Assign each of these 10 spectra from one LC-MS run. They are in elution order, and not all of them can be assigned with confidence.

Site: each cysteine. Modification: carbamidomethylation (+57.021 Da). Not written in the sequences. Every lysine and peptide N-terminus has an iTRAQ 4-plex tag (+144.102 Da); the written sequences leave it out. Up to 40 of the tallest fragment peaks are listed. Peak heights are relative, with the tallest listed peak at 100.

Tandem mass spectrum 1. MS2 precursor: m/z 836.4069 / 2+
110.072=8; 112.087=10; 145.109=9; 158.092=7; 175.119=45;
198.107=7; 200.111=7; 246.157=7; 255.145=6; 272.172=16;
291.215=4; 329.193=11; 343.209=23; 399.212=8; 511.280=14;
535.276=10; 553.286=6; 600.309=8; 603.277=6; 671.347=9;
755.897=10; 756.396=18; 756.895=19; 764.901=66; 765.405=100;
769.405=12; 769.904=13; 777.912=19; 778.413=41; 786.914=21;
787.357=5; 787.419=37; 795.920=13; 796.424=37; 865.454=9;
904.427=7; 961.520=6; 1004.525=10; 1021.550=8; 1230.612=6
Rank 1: THTS[Phospho]PPRAPSSPGR
Chance of being right: 85%
Alternatives: anything else (prob. 15%)
Modified residues: phosphorylation on S4
Bond coverage: 6 of 13
Peak assignments:
110.072=8 "imm. H"; 112.087=10 "imm. R-NH3"; 145.109=9 "tag ion"; 158.092=7 "y1-NH3"; 175.119=45 "y1";
198.107=7 "n/a"; 200.111=7 "n/a"; 246.157=7 "b1"; 255.145=6 "n/a"; 272.172=16 "n/a";
291.215=4 "n/a"; 329.193=11 "y3"; 343.209=23 "n/a"; 399.212=8 "n/a"; 511.280=14 "y10++";
535.276=10 "n/a"; 553.286=6 "b4-H3PO4"; 600.309=8 "y6"; 603.277=6 "n/a"; 671.347=9 "y7";
755.897=10 "n/a"; 756.396=18 "n/a"; 756.895=19 "n/a"; 764.901=66 "n/a"; 765.405=100 "n/a";
769.405=12 "n/a"; 769.904=13 "n/a"; 777.912=19 "n/a"; 778.413=41 "n/a"; 786.914=21 "n/a";
787.357=5 "n/a"; 787.419=37 "precursor-H3PO4++"; 795.920=13 "n/a"; 796.424=37 "n/a"; 865.454=9 "n/a";
904.427=7 "n/a"; 961.520=6 "n/a"; 1004.525=10 "y10-NH3"; 1021.550=8 "y10"; 1230.612=6 "n/a"

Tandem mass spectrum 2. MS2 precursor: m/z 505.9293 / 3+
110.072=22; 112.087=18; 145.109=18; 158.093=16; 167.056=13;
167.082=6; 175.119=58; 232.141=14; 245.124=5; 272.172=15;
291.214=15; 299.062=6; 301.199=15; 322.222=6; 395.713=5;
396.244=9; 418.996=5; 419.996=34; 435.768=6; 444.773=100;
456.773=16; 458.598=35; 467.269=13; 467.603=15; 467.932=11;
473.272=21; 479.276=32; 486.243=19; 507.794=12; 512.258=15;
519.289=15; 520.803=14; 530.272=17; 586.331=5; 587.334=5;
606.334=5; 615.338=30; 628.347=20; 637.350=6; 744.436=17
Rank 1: SQTS[Phospho]PKGSLSR
Chance of being right: 85%
Alternatives: SQT[Phospho]SPKGSLSR (prob. 10%)
The fragments leave the site open.
Modified residues: phosphorylation on S4
Bond coverage: 5 of 10
Peak assignments for the first candidate:
110.072=22 "n/a"; 112.087=18 "imm. R-NH3"; 145.109=18 "tag ion"; 158.093=16 "y1-NH3"; 167.056=13 "n/a";
167.082=6 "n/a"; 175.119=58 "y1"; 232.141=14 "b1"; 245.124=5 "y2-NH3"; 272.172=15 "n/a";
291.214=15 "n/a"; 299.062=6 "n/a"; 301.199=15 "n/a"; 322.222=6 "n/a"; 395.713=5 "n/a";
396.244=9 "y6++"; 418.996=5 "n/a"; 419.996=34 "n/a"; 435.768=6 "y7-H2O++"; 444.773=100 "y7++";
456.773=16 "n/a"; 458.598=35 "n/a"; 467.269=13 "n/a"; 467.603=15 "n/a"; 467.932=11 "n/a";
473.272=21 "precursor-H3PO4+++"; 479.276=32 "n/a"; 486.243=19 "n/a"; 507.794=12 "n/a"; 512.258=15 "n/a";
519.289=15 "y5"; 520.803=14 "n/a"; 530.272=17 "b4-H3PO4"; 586.331=5 "n/a"; 587.334=5 "n/a";
606.334=5 "n/a"; 615.338=30 "n/a"; 628.347=20 "n/a"; 637.350=6 "n/a"; 744.436=17 "n/a"

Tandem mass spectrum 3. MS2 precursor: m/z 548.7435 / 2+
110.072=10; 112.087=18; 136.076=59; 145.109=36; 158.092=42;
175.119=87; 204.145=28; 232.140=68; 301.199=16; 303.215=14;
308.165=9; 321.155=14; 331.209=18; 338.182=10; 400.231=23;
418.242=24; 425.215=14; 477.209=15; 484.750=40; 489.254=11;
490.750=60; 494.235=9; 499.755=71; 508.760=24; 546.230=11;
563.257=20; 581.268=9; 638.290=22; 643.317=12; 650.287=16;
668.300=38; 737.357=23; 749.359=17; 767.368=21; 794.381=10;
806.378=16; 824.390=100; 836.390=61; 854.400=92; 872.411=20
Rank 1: SVSSS[Phospho]SYR
Chance of being right: 80%
Alternatives: SVSSSS[Phospho]YR (prob. 10%); SVSS[Phospho]SSYR (prob. 10%)
The fragments leave the site open.
Peak assignments for the first candidate:
110.072=10 "n/a"; 112.087=18 "imm. R-NH3"; 136.076=59 "imm. Y"; 145.109=36 "tag ion"; 158.092=42 "y1-NH3";
175.119=87 "y1"; 204.145=28 "a1"; 232.140=68 "b1"; 301.199=16 "n/a"; 303.215=14 "a2";
308.165=9 "n/a"; 321.155=14 "y2-NH3"; 331.209=18 "b2"; 338.182=10 "y2"; 400.231=23 "b3-H2O";
418.242=24 "b3"; 425.215=14 "y3"; 477.209=15 "n/a"; 484.750=40 "n/a"; 489.254=11 "n/a";
490.750=60 "n/a"; 494.235=9 "y4-H3PO4"; 499.755=71 "precursor-H3PO4++"; 508.760=24 "n/a"; 546.230=11 "n/a";
563.257=20 "n/a"; 581.268=9 "y5-H3PO4"; 638.290=22 "n/a"; 643.317=12 "n/a"; 650.287=16 "n/a";
668.300=38 "y6-H3PO4"; 737.357=23 "n/a"; 749.359=17 "n/a"; 767.368=21 "y7-H3PO4"; 794.381=10 "n/a";
806.378=16 "n/a"; 824.390=100 "b7-H3PO4"; 836.390=61 "n/a"; 854.400=92 "n/a"; 872.411=20 "n/a"

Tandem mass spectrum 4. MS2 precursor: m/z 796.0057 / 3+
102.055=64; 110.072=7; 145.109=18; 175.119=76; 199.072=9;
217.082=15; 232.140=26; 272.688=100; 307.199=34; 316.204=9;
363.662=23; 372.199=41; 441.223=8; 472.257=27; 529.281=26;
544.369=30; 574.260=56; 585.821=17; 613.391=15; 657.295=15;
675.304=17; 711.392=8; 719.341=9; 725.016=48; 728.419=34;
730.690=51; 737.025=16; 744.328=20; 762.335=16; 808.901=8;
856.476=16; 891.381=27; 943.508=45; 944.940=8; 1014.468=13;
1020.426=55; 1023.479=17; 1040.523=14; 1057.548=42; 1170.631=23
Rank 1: SAS[Phospho]SDTSEELNSQDS[Phospho]PKR
Chance of being right: 80%
Alternatives: SASS[Phospho]DTSEELNSQDS[Phospho]PKR (prob. 10%); S[Phospho]ASSDTSEELNSQDS[Phospho]PKR (prob. 5%)
The fragments leave the site open.
Peak assignments for the first candidate:
102.055=64 "imm. E"; 110.072=7 "n/a"; 145.109=18 "tag ion"; 175.119=76 "y1"; 199.072=9 "internal-DT-H2O";
217.082=15 "internal-DT"; 232.140=26 "b1"; 272.688=100 "y3++"; 307.199=34 "y4-H3PO4++"; 316.204=9 "n/a";
363.662=23 "n/a"; 372.199=41 "b3-H3PO4"; 441.223=8 "n/a"; 472.257=27 "y7-H3PO4++"; 529.281=26 "y8-H3PO4++";
544.369=30 "y3"; 574.260=56 "b5-H3PO4"; 585.821=17 "y9-H3PO4++"; 613.391=15 "y4-H3PO4"; 657.295=15 "n/a";
675.304=17 "b6-H3PO4"; 711.392=8 "n/a"; 719.341=9 "n/a"; 725.016=48 "n/a"; 728.419=34 "y5-H3PO4";
730.690=51 "n/a"; 737.025=16 "n/a"; 744.328=20 "n/a"; 762.335=16 "b7-H3PO4"; 808.901=8 "y13-H3PO4++";
856.476=16 "y6-H3PO4"; 891.381=27 "b8-H3PO4"; 943.508=45 "y7-H3PO4"; 944.940=8 "n/a"; 1014.468=13 "n/a";
1020.426=55 "b9-H3PO4"; 1023.479=17 "y7-H2O"; 1040.523=14 "n/a"; 1057.548=42 "y8-H3PO4"; 1170.631=23 "y9-H3PO4"

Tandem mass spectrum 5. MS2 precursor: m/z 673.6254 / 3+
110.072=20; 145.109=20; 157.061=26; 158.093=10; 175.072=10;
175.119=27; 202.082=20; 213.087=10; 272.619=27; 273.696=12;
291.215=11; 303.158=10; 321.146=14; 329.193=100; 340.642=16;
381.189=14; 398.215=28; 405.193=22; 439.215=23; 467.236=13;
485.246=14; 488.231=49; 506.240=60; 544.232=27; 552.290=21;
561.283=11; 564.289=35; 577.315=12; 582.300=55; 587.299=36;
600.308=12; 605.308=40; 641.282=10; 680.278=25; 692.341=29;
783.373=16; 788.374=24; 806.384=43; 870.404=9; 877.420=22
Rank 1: METVSNASSSSNPSS[Phospho]PGR
Chance of being right: 98%
Modified residues: phosphorylation on S15
Bond coverage: 9 of 17
Peak assignments:
110.072=20 "n/a"; 145.109=20 "tag ion"; 157.061=26 "internal-SS-H2O"; 158.093=10 "y1-NH3"; 175.072=10 "internal-SS";
175.119=27 "y1"; 202.082=20 "internal-SN"; 213.087=10 "n/a"; 272.619=27 "n/a"; 273.696=12 "n/a";
291.215=11 "n/a"; 303.158=10 "n/a"; 321.146=14 "n/a"; 329.193=100 "y3"; 340.642=16 "y6++";
381.189=14 "n/a"; 398.215=28 "y4-H3PO4"; 405.193=22 "b2"; 439.215=23 "n/a"; 467.236=13 "n/a";
485.246=14 "y5-H3PO4"; 488.231=49 "b3-H2O"; 506.240=60 "b3"; 544.232=27 "n/a"; 552.290=21 "n/a";
561.283=11 "n/a"; 564.289=35 "n/a"; 577.315=12 "a4"; 582.300=55 "y6-H3PO4"; 587.299=36 "b4-H2O";
600.308=12 "n/a"; 605.308=40 "b4"; 641.282=10 "n/a"; 680.278=25 "y6"; 692.341=29 "b5";
783.373=16 "y8-H3PO4"; 788.374=24 "b6-H2O"; 806.384=43 "b6"; 870.404=9 "y9-H3PO4"; 877.420=22 "b7"

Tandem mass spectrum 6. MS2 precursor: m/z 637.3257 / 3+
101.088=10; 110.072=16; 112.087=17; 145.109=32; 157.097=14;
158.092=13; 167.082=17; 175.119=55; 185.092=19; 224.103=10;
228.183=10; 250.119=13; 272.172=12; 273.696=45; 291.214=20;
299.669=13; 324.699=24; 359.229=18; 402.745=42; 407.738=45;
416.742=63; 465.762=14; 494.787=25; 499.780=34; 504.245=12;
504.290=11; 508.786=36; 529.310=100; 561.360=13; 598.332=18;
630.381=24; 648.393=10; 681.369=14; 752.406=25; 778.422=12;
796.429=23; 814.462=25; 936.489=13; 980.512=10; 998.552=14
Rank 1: SGKSPSPSPTS[Phospho]PGSLR
Chance of being right: 90%
Modified residues: phosphorylation on S11
Bond coverage: 6 of 15
Peak assignments:
101.088=10 "n/a"; 110.072=16 "n/a"; 112.087=17 "imm. R-NH3"; 145.109=32 "tag ion"; 157.097=14 "internal-SP-CO";
158.092=13 "y1-NH3"; 167.082=17 "internal-SP-H2O"; 175.119=55 "y1"; 185.092=19 "internal-SP"; 224.103=10 "n/a";
228.183=10 "n/a"; 250.119=13 "n/a"; 272.172=12 "n/a"; 273.696=45 "n/a"; 291.214=20 "n/a";
299.669=13 "y6-H3PO4++"; 324.699=24 "b4++"; 359.229=18 "n/a"; 402.745=42 "n/a"; 407.738=45 "b6-H2O++";
416.742=63 "b6++"; 465.762=14 "n/a"; 494.787=25 "n/a"; 499.780=34 "b8-H2O++"; 504.245=12 "n/a";
504.290=11 "n/a"; 508.786=36 "b8++"; 529.310=100 "y5"; 561.360=13 "b3"; 598.332=18 "y6-H3PO4";
630.381=24 "b4-H2O"; 648.393=10 "b4"; 681.369=14 "n/a"; 752.406=25 "n/a"; 778.422=12 "n/a";
796.429=23 "y8-H3PO4"; 814.462=25 "b6-H2O"; 936.489=13 "n/a"; 980.512=10 "y10-H3PO4"; 998.552=14 "b8-H2O"

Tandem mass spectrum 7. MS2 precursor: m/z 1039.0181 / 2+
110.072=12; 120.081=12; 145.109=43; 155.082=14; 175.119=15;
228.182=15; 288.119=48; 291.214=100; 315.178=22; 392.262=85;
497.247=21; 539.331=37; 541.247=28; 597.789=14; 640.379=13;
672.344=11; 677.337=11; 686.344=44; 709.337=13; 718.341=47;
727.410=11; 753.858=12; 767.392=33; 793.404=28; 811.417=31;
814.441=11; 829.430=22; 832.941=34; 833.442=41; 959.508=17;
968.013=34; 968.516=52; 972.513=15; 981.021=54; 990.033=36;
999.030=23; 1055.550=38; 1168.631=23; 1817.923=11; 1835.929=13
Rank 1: TS[Phospho]PGRADLPGSSSTFTK
Chance of being right: 95%
Alternatives: T[Phospho]SPGRADLPGSSSTFTK (prob. 5%)
The fragments leave the site open.
Modified residues: phosphorylation on S2
Bond coverage: 9 of 16
Peak assignments for the first candidate:
110.072=12 "n/a"; 120.081=12 "imm. F"; 145.109=43 "tag ion"; 155.082=14 "n/a"; 175.119=15 "n/a";
228.182=15 "n/a"; 288.119=48 "n/a"; 291.214=100 "y1"; 315.178=22 "b2-H3PO4"; 392.262=85 "y2";
497.247=21 "internal-PGRAD"; 539.331=37 "y3"; 541.247=28 "n/a"; 597.789=14 "n/a"; 640.379=13 "y4";
672.344=11 "n/a"; 677.337=11 "n/a"; 686.344=44 "n/a"; 709.337=13 "n/a"; 718.341=47 "n/a";
727.410=11 "y5"; 753.858=12 "n/a"; 767.392=33 "n/a"; 793.404=28 "n/a"; 811.417=31 "b7-H3PO4";
814.441=11 "y6"; 829.430=22 "n/a"; 832.941=34 "y15++"; 833.442=41 "y15++ 13C"; 959.508=17 "n/a";
968.013=34 "n/a"; 968.516=52 "n/a"; 972.513=15 "n/a"; 981.021=54 "n/a"; 990.033=36 "precursor-H3PO4++";
999.030=23 "n/a"; 1055.550=38 "y9"; 1168.631=23 "y10"; 1817.923=11 "n/a"; 1835.929=13 "n/a"

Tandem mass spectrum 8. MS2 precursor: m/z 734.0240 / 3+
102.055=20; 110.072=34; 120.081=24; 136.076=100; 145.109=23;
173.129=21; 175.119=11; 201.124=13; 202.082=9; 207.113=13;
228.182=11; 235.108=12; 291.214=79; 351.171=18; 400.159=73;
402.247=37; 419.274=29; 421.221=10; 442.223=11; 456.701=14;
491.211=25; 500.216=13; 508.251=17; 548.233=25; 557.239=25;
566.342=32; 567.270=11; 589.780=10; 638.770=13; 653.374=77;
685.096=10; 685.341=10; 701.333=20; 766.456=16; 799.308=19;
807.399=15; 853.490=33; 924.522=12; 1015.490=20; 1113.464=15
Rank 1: RSS[Phospho]EDLSNYASISFQK
Chance of being right: 55%
Alternatives: RS[Phospho]SEDLSNYASISFQK (prob. 40%)
The fragments leave the site open.
Peak assignments for the first candidate:
102.055=20 "imm. E"; 110.072=34 "n/a"; 120.081=24 "imm. F"; 136.076=100 "imm. Y"; 145.109=23 "tag ion";
173.129=21 "internal-LS-CO"; 175.119=11 "n/a"; 201.124=13 "internal-LS"; 202.082=9 "internal-SN"; 207.113=13 "internal-YA-CO";
228.182=11 "n/a"; 235.108=12 "internal-YA"; 291.214=79 "y1"; 351.171=18 "b5-H3PO4++"; 400.159=73 "b5++";
402.247=37 "y2-NH3"; 419.274=29 "y2"; 421.221=10 "n/a"; 442.223=11 "n/a"; 456.701=14 "b6++";
491.211=25 "b7-H2O++"; 500.216=13 "b7++"; 508.251=17 "b8-H3PO4++"; 548.233=25 "b8-H2O++"; 557.239=25 "b8++";
566.342=32 "y3"; 567.270=11 "n/a"; 589.780=10 "b9-H3PO4++"; 638.770=13 "b9++"; 653.374=77 "y4";
685.096=10 "n/a"; 685.341=10 "n/a"; 701.333=20 "b5-H3PO4"; 766.456=16 "y5"; 799.308=19 "b5";
807.399=15 "n/a"; 853.490=33 "y6"; 924.522=12 "y7"; 1015.490=20 "b8-H3PO4"; 1113.464=15 "b8"

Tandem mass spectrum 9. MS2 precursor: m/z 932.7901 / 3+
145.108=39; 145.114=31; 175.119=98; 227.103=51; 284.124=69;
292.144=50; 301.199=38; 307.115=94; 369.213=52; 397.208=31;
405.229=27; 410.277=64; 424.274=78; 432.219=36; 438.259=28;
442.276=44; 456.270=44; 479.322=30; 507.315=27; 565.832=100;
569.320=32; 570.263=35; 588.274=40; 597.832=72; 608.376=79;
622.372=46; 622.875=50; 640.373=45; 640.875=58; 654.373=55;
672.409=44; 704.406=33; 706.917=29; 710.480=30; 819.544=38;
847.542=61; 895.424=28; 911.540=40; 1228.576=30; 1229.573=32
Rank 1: M[Oxidation]LPKHPEGIVSEVEM[Oxidation]LSS[Phospho]QER
Chance of being right: 75%
Alternatives: M[Oxidation]LPKHPEGIVSEVEM[Oxidation]LS[Phospho]SQER (prob. 10%); anything else (prob. 15%)
The fragments leave the site open.
Peak assignments for the first candidate:
145.108=39 "tag ion"; 145.114=31 "n/a"; 175.119=98 "y1"; 227.103=51 "n/a"; 284.124=69 "internal-PEG";
292.144=50 "b1"; 301.199=38 "n/a"; 307.115=94 "n/a"; 369.213=52 "n/a"; 397.208=31 "internal-PEGI";
405.229=27 "b2"; 410.277=64 "n/a"; 424.274=78 "n/a"; 432.219=36 "y3"; 438.259=28 "n/a";
442.276=44 "n/a"; 456.270=44 "b5++"; 479.322=30 "n/a"; 507.315=27 "internal-PKH"; 565.832=100 "n/a";
569.320=32 "b7++"; 570.263=35 "n/a"; 588.274=40 "y5-H3PO4"; 597.832=72 "b8++"; 608.376=79 "n/a";
622.372=46 "n/a"; 622.875=50 "n/a"; 640.373=45 "n/a"; 640.875=58 "n/a"; 654.373=55 "b9++";
672.409=44 "n/a"; 704.406=33 "n/a"; 706.917=29 "n/a"; 710.480=30 "b4-CH4SO"; 819.544=38 "n/a";
847.542=61 "b5-CH4SO"; 895.424=28 "n/a"; 911.540=40 "b5"; 1228.576=30 "n/a"; 1229.573=32 "n/a"

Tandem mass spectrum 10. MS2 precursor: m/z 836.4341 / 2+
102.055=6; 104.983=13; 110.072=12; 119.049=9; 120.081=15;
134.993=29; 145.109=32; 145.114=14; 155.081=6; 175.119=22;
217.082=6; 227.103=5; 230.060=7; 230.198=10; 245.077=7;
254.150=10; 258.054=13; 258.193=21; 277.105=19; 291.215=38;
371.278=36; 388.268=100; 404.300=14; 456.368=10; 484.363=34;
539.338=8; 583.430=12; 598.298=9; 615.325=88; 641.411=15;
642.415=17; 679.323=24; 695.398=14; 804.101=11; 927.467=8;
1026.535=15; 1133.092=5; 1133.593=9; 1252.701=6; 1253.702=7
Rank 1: ILIVTQT[Phospho]PPYM[Oxidation]R
Chance of being right: 75%
Alternatives: ILIVT[Phospho]QTPPYM[Oxidation]R (prob. 25%)
The fragments leave the site open.
Peak assignments for the first candidate:
102.055=6 "n/a"; 104.983=13 "n/a"; 110.072=12 "n/a"; 119.049=9 "n/a"; 120.081=15 "n/a";
134.993=29 "n/a"; 145.109=32 "tag ion"; 145.114=14 "n/a"; 155.081=6 "n/a"; 175.119=22 "y1";
217.082=6 "n/a"; 227.103=5 "n/a"; 230.060=7 "n/a"; 230.198=10 "a1"; 245.077=7 "n/a";
254.150=10 "n/a"; 258.054=13 "n/a"; 258.193=21 "b1"; 277.105=19 "n/a"; 291.215=38 "n/a";
371.278=36 "b2"; 388.268=100 "n/a"; 404.300=14 "n/a"; 456.368=10 "a3"; 484.363=34 "b3";
539.338=8 "n/a"; 583.430=12 "b4"; 598.298=9 "n/a"; 615.325=88 "y5-CH4SO"; 641.411=15 "n/a";
642.415=17 "n/a"; 679.323=24 "y5"; 695.398=14 "n/a"; 804.101=11 "n/a"; 927.467=8 "n/a";
1026.535=15 "n/a"; 1133.092=5 "n/a"; 1133.593=9 "n/a"; 1252.701=6 "n/a"; 1253.702=7 "n/a"

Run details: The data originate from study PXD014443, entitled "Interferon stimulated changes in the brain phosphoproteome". The specimen is from Mus musculus. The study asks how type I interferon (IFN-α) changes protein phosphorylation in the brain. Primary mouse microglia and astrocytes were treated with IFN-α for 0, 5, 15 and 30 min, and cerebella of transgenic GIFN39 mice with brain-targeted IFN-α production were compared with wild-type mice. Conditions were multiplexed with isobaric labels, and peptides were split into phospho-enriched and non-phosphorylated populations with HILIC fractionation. Conditions of this sample: material: primary astrocytes; extract: singly phosphorylated peptides; fraction: 2. The digest was prepared with trypsin. The experiment used Q Exactive as its mass spectrometer.